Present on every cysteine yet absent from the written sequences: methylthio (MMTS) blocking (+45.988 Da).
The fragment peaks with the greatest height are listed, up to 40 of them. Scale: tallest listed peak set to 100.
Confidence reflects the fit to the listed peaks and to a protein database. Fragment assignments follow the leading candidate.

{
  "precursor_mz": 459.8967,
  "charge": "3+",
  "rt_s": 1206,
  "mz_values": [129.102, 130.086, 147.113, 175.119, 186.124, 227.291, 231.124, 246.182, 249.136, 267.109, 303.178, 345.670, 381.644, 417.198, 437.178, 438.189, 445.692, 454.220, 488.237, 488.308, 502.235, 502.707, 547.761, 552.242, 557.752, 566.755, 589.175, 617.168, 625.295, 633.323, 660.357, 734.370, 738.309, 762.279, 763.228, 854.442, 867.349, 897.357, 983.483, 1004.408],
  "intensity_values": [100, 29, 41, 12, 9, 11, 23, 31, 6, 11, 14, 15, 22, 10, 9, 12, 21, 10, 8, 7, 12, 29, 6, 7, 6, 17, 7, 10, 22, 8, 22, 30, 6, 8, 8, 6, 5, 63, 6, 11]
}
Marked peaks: 129.102 is y1-H2O, 147.113 is y1, 246.182 is y2, 130.086 is y1-NH3, 660.357 is y6, 625.295 is y11 2+, 445.692 is b8 2+, 566.755 is b10 2+, 502.235 is b9 2+, 417.198 is y11 3+, 454.220 is parent-NH3 3+, 437.178 is b8-NH3 2+, 488.308 is y4, 547.761 is y10-H2O 2+, 557.752 is b10-H2O 2+, 854.442 is y8, 249.136 is b2-NH3, 983.483 is y9
Sequence: KHEEGHGDLEVK, probability 99%
Molecular formula: C58H92N18O21
Theoretical neutral mass: 1376.6684 Da
Explained intensity: 52%
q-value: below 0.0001
Measured neutral mass: 1376.668 Da

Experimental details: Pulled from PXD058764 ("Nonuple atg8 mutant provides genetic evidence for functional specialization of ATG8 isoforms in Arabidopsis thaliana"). Organism: Arabidopsis thaliana. Sample conditions: strain: Col-0; material: seedlings, 7-day-old; extract: streptavidin pull-down of biotinylated proteins, on-bead trypsin digest. Protein cleavage by trypsin. MS instrument: Orbitrap Exploris 480 | fragmentation: HCD.